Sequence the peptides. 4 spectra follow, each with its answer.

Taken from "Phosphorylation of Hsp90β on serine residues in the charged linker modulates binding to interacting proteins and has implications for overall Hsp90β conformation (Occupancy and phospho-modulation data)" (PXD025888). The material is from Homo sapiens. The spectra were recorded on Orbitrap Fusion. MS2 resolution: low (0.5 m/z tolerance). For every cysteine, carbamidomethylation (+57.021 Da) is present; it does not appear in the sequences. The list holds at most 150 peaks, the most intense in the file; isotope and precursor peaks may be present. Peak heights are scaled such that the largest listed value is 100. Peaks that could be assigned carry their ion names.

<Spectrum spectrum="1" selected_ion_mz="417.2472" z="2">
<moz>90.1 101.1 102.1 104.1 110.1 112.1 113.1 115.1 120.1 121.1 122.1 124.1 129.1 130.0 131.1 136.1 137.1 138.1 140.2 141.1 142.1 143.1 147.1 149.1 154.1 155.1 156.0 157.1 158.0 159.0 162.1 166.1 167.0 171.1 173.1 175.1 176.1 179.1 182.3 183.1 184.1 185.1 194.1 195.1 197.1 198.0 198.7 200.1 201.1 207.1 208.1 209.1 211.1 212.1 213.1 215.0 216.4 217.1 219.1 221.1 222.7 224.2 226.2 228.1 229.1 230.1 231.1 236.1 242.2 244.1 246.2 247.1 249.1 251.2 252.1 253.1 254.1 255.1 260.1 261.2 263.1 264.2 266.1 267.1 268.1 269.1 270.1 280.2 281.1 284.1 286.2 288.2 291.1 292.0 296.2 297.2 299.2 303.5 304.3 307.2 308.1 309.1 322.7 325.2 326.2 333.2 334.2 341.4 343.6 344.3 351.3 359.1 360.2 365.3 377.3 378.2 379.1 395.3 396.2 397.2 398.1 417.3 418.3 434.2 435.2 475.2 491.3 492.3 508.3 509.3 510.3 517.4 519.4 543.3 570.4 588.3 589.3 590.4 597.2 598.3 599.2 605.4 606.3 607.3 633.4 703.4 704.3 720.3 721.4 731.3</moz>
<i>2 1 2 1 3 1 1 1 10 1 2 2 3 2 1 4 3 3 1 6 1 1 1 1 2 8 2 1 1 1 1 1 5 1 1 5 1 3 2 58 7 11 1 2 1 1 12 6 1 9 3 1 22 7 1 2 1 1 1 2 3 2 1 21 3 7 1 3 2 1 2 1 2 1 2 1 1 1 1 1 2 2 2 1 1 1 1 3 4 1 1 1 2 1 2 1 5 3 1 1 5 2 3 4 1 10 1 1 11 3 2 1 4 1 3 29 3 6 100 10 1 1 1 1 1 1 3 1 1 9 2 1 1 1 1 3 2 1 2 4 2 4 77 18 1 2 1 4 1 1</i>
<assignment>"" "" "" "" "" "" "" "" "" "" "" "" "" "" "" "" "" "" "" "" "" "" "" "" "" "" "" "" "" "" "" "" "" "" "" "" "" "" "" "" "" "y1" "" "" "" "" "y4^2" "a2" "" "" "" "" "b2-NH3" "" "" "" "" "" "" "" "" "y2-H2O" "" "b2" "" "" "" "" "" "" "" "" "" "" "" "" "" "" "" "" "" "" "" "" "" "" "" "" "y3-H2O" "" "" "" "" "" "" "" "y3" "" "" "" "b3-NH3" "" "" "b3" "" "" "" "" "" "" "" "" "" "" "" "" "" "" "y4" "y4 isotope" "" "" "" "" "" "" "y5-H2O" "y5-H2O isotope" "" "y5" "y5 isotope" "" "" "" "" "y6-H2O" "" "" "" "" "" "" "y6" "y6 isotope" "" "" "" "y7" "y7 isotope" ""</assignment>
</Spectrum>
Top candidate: INPLPGGR(+10)
Assignment confidence: secure
Other possibilities: nothing close
PTMs: a heavy SILAC label on R8
Chemical formula: C30[13C]6H62N8[15N]4O10
Calculated monoisotopic mass: 832.4795 Da
Error: +0.5 ppm
Bond coverage: 6 of 7

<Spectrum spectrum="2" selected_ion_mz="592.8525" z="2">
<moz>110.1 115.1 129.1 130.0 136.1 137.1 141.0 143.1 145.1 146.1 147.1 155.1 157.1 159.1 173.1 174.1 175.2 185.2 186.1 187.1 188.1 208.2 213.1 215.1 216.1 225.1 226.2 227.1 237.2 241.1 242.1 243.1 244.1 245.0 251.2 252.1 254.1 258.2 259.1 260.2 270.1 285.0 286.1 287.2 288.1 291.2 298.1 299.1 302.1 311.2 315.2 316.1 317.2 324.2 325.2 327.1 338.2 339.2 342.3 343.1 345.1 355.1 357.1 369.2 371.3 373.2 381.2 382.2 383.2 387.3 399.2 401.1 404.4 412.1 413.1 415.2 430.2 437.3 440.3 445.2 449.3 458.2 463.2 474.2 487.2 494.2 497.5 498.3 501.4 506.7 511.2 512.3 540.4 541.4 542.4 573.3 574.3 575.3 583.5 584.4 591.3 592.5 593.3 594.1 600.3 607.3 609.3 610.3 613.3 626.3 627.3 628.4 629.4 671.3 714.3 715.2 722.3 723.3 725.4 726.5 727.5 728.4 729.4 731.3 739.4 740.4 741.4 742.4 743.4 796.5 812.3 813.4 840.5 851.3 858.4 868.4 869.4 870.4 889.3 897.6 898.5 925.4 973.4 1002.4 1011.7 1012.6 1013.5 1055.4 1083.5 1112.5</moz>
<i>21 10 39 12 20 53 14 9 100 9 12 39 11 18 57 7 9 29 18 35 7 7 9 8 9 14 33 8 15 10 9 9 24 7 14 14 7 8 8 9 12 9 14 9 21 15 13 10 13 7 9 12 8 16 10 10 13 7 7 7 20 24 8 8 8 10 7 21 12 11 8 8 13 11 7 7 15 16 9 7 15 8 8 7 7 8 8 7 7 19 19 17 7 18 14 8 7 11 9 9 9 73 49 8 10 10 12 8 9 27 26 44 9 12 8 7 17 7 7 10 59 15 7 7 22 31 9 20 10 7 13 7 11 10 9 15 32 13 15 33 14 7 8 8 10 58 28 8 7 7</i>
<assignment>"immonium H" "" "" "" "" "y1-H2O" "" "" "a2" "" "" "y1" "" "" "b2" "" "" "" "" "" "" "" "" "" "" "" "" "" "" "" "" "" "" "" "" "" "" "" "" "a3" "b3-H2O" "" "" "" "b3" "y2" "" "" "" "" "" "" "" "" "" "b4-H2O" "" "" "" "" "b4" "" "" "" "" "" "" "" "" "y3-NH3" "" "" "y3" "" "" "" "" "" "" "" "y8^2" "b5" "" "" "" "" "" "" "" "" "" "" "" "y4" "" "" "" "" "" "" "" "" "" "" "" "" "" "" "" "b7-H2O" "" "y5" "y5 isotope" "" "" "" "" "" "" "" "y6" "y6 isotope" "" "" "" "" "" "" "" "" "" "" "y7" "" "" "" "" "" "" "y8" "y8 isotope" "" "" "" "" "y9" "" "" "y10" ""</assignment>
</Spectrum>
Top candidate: TADGIVSHLK(+8)K(+8)
Assignment confidence: secure
Other possibilities: nothing close
PTMs: a heavy SILAC label on K10 and a heavy SILAC label on K11
Chemical formula: C39[13C]12H89N11[15N]4O16
Calculated monoisotopic mass: 1183.6896 Da
Error: +0.7 ppm
Bond coverage: 10 of 10

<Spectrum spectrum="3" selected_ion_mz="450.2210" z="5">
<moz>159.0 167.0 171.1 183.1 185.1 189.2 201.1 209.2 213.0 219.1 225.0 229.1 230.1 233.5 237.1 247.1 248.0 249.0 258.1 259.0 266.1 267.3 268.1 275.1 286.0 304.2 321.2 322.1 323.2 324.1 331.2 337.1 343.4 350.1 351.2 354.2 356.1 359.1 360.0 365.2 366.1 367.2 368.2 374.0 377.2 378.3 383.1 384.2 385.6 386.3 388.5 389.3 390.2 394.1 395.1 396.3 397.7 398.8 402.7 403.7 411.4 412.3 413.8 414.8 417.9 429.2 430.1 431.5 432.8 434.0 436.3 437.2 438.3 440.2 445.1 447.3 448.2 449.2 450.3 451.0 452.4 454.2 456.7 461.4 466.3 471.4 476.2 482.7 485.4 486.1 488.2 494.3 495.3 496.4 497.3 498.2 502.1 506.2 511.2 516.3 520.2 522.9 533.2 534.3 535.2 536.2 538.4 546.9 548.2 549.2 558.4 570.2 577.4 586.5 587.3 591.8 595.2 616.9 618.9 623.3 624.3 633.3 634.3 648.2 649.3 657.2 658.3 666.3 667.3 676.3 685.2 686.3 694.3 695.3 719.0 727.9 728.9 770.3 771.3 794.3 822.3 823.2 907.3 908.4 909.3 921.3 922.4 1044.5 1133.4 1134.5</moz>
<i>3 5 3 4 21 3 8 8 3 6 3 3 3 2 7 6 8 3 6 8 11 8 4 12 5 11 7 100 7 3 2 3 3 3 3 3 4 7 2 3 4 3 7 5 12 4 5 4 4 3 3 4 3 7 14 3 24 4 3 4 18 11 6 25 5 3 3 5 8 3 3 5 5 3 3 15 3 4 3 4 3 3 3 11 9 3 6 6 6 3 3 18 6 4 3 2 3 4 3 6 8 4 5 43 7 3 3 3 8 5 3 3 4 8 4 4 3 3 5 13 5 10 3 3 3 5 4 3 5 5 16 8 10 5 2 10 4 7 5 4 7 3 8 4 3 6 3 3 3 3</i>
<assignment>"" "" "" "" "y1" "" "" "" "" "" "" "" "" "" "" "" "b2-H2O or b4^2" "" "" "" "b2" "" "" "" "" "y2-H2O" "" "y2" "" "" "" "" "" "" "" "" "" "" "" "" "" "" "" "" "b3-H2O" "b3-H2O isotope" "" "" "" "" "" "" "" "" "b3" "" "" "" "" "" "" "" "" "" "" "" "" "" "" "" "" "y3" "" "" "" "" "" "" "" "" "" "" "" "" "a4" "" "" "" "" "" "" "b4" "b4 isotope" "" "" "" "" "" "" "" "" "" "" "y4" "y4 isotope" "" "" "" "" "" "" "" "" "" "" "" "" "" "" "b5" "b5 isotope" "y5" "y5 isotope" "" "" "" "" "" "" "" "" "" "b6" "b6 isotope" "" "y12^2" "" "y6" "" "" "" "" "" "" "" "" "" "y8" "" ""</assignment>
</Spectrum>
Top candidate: K(+8)EEVEAVSGEHHHHVPDHR(+10)
Assignment confidence: secure
Other possibilities: nothing close
PTMs: a heavy SILAC label on K1 and a heavy SILAC label on R19
Chemical formula: C82[13C]12H141N27[15N]6O31
Calculated monoisotopic mass: 2246.0696 Da
Error: -0.4 ppm
Bond coverage: 13 of 18

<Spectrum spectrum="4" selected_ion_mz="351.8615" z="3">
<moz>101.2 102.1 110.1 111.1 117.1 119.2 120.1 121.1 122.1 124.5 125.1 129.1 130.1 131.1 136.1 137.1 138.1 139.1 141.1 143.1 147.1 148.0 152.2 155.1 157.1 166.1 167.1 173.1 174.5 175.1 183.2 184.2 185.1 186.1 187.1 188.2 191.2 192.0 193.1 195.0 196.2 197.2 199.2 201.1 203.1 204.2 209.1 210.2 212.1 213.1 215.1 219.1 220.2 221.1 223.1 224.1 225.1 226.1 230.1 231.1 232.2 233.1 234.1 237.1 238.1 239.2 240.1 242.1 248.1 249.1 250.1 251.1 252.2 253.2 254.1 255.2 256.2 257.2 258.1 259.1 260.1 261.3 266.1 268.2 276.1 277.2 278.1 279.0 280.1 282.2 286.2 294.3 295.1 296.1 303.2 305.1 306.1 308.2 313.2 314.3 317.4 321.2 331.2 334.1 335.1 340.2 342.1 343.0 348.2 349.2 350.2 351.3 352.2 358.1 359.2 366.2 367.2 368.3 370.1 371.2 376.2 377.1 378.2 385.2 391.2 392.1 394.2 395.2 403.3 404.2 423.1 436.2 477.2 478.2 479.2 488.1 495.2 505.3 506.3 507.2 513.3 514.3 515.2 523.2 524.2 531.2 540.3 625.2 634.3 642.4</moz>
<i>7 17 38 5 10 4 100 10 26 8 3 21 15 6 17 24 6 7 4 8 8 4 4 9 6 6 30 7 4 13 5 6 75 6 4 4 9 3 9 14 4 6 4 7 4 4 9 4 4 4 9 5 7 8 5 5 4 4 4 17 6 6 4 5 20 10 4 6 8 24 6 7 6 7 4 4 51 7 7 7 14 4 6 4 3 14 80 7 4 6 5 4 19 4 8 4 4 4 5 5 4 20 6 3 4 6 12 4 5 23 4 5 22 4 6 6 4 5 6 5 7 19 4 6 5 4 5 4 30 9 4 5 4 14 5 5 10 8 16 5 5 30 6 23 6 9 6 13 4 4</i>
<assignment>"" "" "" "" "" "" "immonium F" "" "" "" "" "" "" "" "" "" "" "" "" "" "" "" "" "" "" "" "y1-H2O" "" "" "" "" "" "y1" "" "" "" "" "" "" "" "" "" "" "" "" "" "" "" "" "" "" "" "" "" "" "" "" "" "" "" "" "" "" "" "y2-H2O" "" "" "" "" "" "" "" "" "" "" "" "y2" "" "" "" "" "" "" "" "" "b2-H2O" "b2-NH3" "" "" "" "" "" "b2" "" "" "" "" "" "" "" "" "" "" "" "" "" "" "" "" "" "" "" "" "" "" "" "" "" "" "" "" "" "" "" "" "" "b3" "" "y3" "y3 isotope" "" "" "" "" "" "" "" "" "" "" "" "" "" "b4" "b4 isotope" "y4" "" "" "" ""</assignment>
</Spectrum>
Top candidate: QR(+10)VEQFAR(+10)
Assignment confidence: secure
Other possibilities: nothing close
PTMs: a heavy SILAC label on R2 and a heavy SILAC label on R8
Chemical formula: C32[13C]12H72N8[15N]8O13
Calculated monoisotopic mass: 1052.5630 Da
Error: -0.3 ppm
Bond coverage: 6 of 7